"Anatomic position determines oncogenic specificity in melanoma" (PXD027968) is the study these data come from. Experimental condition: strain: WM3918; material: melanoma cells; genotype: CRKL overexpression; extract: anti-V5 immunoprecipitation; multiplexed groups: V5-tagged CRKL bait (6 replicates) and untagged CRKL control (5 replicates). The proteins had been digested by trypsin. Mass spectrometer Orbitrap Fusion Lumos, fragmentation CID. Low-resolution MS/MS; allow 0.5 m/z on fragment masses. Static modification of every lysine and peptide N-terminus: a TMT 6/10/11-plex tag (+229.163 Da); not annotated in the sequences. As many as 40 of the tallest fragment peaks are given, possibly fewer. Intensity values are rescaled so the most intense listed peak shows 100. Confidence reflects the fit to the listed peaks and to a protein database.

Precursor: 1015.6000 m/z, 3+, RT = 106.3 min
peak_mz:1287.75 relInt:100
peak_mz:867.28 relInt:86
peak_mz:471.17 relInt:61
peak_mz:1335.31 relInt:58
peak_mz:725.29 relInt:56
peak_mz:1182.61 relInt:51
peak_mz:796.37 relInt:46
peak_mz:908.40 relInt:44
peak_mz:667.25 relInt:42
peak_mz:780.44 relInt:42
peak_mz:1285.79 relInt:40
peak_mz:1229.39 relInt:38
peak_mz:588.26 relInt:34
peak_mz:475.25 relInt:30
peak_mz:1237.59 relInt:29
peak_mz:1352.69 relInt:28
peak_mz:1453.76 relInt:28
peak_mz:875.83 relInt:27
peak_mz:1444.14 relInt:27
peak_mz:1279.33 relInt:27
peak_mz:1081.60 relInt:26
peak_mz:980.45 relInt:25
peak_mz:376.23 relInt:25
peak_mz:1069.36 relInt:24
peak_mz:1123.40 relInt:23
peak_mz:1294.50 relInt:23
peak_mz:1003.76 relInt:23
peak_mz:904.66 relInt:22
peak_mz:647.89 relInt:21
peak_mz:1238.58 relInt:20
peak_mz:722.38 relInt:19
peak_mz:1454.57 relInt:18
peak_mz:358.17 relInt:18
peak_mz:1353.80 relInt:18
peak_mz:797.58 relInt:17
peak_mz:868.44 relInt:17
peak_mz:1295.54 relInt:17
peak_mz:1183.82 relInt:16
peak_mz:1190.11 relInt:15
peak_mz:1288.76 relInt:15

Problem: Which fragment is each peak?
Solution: 1287.75 y23²⁺; 867.28 y6; 471.17 b2; 1335.31 b24²⁺; 725.29 y4; 1182.61 y9; 796.37 y5; 908.40 b6; 667.25 b4; 780.44 b5; 1285.79 b23²⁺; 1229.39 b22²⁺; 588.26 y3; 475.25 y2; 1237.59 b9; 1352.69 y11; 1453.76 y12; 875.83 y15²⁺ or b15²⁺; 1081.60 y8; 980.45 y7; 376.23 y1; 1069.36 y19²⁺; 1123.40 b8; 1294.50 b10; 904.66 y16²⁺; 647.89 b10²⁺; 1238.58 b9 13C; 1454.57 y12 13C; 358.17 b1; 1353.80 y11 13C; 868.44 y6 13C; 1295.54 b10 13C; 1190.11 y21²⁺

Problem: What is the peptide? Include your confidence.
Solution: QIPVLQTNNGPSLTGLTTIAAHLVK
Assignment confidence: confident, 99%

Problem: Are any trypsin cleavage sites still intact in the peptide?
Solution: There are none.

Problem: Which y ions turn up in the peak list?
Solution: y1, y2, y3, y4, y5, y6, y7, y8, y9, y11, y12, y16, y19, y21 and y23.

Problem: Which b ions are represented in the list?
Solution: b1, b2, b4, b5, b6, b8, b9, b10, b22, b23 and b24.

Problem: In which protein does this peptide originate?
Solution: Eukaryotic translation elongation factor 1 epsilon-1 (EEF1E1, O43324), residues 29 to 53.